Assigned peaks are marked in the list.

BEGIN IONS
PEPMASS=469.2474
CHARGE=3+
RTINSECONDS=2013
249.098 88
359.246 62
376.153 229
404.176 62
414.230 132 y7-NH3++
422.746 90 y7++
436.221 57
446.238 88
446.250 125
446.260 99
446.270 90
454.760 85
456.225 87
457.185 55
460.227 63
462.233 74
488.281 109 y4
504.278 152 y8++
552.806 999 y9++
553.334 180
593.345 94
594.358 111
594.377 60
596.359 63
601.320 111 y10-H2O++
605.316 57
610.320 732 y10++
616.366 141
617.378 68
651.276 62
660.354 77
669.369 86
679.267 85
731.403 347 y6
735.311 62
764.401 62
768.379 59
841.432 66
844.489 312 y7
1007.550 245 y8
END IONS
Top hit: SVDPYLDKEALR
Match confidence: 0.65
Next best: SVDPYLDKEAIR, probability 0.35
Mass alone cannot separate the I and L versions.

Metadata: Sample organism: Phocaeicola dorei CL02T00C15. Peptides were produced with trypsin as the protease. The experiment used timsTOF Pro as its mass spectrometer.